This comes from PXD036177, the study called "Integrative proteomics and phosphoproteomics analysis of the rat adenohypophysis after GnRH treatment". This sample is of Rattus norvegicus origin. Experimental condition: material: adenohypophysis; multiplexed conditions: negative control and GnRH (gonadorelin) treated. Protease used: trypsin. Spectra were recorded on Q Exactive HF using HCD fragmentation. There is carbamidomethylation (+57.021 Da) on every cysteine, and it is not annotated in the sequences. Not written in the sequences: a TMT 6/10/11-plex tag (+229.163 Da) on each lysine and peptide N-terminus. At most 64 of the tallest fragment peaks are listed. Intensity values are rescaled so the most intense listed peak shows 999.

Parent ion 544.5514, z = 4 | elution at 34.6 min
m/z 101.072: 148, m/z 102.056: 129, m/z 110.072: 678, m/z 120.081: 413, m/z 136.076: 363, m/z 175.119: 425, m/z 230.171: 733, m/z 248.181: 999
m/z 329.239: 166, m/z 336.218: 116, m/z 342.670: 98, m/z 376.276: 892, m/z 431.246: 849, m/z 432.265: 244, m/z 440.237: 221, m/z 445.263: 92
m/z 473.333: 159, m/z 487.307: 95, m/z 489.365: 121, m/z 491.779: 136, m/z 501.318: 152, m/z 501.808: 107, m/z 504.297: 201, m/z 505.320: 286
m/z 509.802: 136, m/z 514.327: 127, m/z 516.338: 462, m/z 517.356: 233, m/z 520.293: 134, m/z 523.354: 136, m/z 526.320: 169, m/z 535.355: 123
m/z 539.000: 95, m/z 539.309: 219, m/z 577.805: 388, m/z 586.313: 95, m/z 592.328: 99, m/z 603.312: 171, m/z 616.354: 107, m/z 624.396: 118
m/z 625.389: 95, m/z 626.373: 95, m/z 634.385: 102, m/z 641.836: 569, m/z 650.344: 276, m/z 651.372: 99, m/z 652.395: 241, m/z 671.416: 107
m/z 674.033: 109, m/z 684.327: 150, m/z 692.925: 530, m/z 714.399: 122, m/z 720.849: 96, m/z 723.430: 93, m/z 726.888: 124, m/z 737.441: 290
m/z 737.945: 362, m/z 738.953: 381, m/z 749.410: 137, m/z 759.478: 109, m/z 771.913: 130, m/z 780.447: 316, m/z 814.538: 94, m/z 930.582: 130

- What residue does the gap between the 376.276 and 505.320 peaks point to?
  A residue mass of 129.043, that of glutamate (E), matches the observed gap of 129.044.

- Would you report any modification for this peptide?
  No, none to report.

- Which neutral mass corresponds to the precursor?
  Neutral mass = 4 × (m/z − 1.00728) = 2174.176 Da.

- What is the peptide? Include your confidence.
  FSEGVLRPPSQDQEK 99%

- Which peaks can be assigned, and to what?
  immonium Q 101.072
immonium E 102.056
immonium F 120.081
cleaved tag 230.171
y1 376.276
y2-H2O 487.307
y2 505.320
b7^2 509.802
y3-NH3 616.354
b4 650.344
b11^2 714.399
b5 749.410
b12^2 771.913

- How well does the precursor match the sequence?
  With a calculated m/z of 544.5507, the error comes to +1.3 ppm.

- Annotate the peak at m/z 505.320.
  The ion y2 accounts for m/z 505.320: the last 2 residues (EK), charge 1+.

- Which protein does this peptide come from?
  Tankyrase 1 binding protein 1 (Tnks1bp1, D3ZF26), residues 422 to 436.